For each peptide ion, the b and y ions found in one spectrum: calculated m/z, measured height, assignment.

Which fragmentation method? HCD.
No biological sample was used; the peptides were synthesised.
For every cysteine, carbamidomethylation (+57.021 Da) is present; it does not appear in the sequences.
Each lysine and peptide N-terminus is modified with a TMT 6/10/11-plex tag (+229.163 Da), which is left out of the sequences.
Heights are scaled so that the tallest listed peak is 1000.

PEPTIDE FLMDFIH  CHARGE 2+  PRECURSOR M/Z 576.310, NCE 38
[156.077,1000] [y1]
[736.390,910] [b4]
[883.459,340] [b5]
[490.323,140] [b2]
[377.239,110] [b1]
[269.161,70] [y2]
[621.363,70] [b3]
[996.543,50] [b6]
[416.229,10] [y3]

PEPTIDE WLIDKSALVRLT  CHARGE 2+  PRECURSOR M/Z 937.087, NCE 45
[416.250,1000] [b1]
[529.334,510] [b2]
[757.445,430] [b4]
[1116.730,230] [y8]
[642.418,150] [b3]
[636.889,130] [b7++]
[693.431,130] [b8++]
[389.251,110] [y3]
[601.403,100] [y5]
[488.319,90] [y4]
[558.869,70] [y8++]
[672.440,70] [y6]
[759.472,50] [y7]
[1231.757,50] [y9]
[1457.925,50] [y11]
[1201.734,40] [b6]
[1344.841,30] [y10]

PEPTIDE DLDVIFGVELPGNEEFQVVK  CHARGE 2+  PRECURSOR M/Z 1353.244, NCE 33
[573.308,1000] [b3]
[785.461,925] [b5]
[1375.742,800] [y10]
[672.377,750] [b4]
[376.276,575] [y1]
[932.529,550] [b6]
[1217.661,525] [b9]
[1330.746,525] [b10]
[1088.619,400] [b8]
[475.344,350] [y2]
[989.551,350] [b7]
[345.197,200] [b1]
[574.413,175] [y3]
[849.540,175] [y5]
[458.281,125] [b2]
[702.471,125] [y4]
[1488.826,125] [y11]
[1617.869,100] [y12]
[1773.958,100] [y14]
[978.582,75] [y6]
[1278.689,75] [y9]
[688.375,50] [y10++]
[1107.625,50] [y7]
[1221.668,50] [y8]
[1921.027,50] [y15]

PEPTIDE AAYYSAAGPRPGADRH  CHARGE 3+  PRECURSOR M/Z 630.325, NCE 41
[535.308,1000] [b3]
[789.399,870] [b14++]
[156.077,760] [y1]
[372.244,650] [b2]
[312.178,580] [y2]
[785.403,530] [b5]
[301.207,500] [b1]
[652.316,470] [y6]
[698.371,470] [b4]
[856.440,310] [b6]
[808.417,270] [y7]
[927.477,190] [b7]
[619.330,170] [b10++]
[984.499,130] [b8]
[404.712,120] [y7++]
[498.242,120] [y4]
[326.662,70] [y6++]
[555.263,60] [y5]
[794.884,60] [y15++]
[517.268,50] [y10++]
[731.886,50] [b13++]
[596.302,40] [y12++]
[453.239,30] [y8++]
[481.749,30] [y9++]
[677.834,30] [y13++]
[759.366,30] [y14++]
[427.205,20] [y3]
[552.786,20] [y11++]
[696.367,20] [b12++]

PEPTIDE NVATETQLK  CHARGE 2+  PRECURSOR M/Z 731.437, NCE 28
[376.276,1000] [y1]
[443.282,922] [b2]
[1019.593,701] [y7]
[344.213,571] [b1]
[514.319,559] [b3]
[718.466,545] [y4]
[744.409,520] [b5]
[948.556,520] [y6]
[489.360,377] [y2]
[1118.662,377] [y8]
[1086.599,325] [b8]
[617.418,273] [y3]
[973.515,247] [b7]
[845.457,169] [b6]
[847.509,169] [y5]
[615.366,156] [b4]

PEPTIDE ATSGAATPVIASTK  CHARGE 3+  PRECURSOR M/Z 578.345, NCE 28
[789.430,1000] [b7]
[564.355,929] [y3]
[635.393,714] [y4]
[376.276,393] [y1]
[688.383,393] [b6]
[985.552,393] [b9]
[472.803,357] [y7++]
[477.323,357] [y2]
[748.477,357] [y5]
[617.346,143] [b5]
[944.598,143] [y7]
[374.742,36] [y5++]

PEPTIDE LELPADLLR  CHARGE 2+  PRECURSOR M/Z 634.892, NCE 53
[472.297,1000] [b2]
[175.119,850] [y1]
[401.287,440] [y3]
[343.254,430] [b1]
[585.381,400] [b3]
[868.498,120] [b6]
[288.203,100] [y2]
[684.404,60] [y6]
[797.488,40] [y7]
[516.314,30] [y4]
[753.471,30] [b5]
[587.351,20] [y5]
[682.434,20] [b4]

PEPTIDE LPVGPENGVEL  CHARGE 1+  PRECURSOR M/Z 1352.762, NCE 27
[1010.515,1000] [y10]
[539.375,310] [b3]
[343.254,240] [b1]
[1092.625,170] [b9]
[596.397,160] [b4]
[1221.668,160] [b10]
[814.394,140] [y8]
[822.492,120] [b6]
[936.535,110] [b7]
[757.373,80] [y7]
[440.307,30] [b2]

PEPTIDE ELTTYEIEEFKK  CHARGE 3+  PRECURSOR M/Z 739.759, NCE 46
[359.213,1000] [b1]
[472.297,400] [b2]
[674.392,360] [b4]
[573.345,340] [b3]
[376.276,320] [y1]
[966.498,260] [b6]
[837.456,140] [b5]
[505.326,50] [y4++]
[733.534,50] [y2]
[880.602,50] [y3]
[1079.582,50] [b7]
[1009.645,40] [y4]
[1208.625,40] [b8]
[440.805,30] [y3++]
[1138.687,30] [y5]
[626.389,20] [y6++]
[1251.771,20] [y6]

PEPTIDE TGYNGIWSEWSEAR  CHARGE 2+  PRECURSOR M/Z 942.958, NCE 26
[246.156,1000] [y2]
[1237.605,720] [b9]
[1050.464,640] [y8]
[835.451,600] [b6]
[648.310,560] [y5]
[175.119,440] [y1]
[1639.759,430] [b12]
[1220.569,350] [y10]
[331.218,340] [b1]
[864.385,260] [y7]
[1021.530,260] [b7]
[1554.697,260] [y13]
[551.303,240] [b3]
[665.346,230] [b4]
[1334.612,220] [y11]
[1423.684,180] [b10]
[1710.796,170] [b13]
[462.231,140] [y4]
[388.239,130] [b2]
[722.367,120] [b5]
[777.353,90] [y6]
[1163.548,90] [y9]
[1497.676,80] [y12]
[375.199,60] [y3]